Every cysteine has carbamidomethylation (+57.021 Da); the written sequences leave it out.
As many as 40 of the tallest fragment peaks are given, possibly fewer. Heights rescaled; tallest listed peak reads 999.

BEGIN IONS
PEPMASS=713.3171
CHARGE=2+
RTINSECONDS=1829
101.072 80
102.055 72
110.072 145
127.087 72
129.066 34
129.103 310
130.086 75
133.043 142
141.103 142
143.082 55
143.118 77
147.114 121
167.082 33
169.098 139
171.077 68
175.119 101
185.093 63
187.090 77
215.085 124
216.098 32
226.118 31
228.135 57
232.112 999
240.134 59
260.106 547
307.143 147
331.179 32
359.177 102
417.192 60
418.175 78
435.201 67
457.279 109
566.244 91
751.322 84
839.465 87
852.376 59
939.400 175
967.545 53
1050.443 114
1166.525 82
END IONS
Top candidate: CVVQSTGQMQCK
Assignment confidence: high, 99%
Mods: only the fixed ones | Chemical formula: C55H96N18O20S3
Peak labels:
imm(Q) 101.072
y1-H2O 129.103
y1-NH3 130.086
a1 133.043
y1 147.114
internal-QS 216.098
internal-VQ 228.135
a2 232.112
b2 260.106
y2 307.143
a3 331.179
b3 359.177
y3-H2O 417.192
y3-NH3 418.175
y3 435.201
y4 566.244
y6 751.322
y7 852.376
y8 939.400
y9-NH3 1050.443
y10 1166.525

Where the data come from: organism=Homo sapiens. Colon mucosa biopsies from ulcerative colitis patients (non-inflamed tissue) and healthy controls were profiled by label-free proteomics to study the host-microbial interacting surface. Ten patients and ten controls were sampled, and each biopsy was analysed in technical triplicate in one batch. Sample details: material: colon mucosa biopsy (sigmoid); clinical group: healthy control; method: nanoLC C18, Q Exactive Plus, positive DDA, label-free. These are HCD spectra.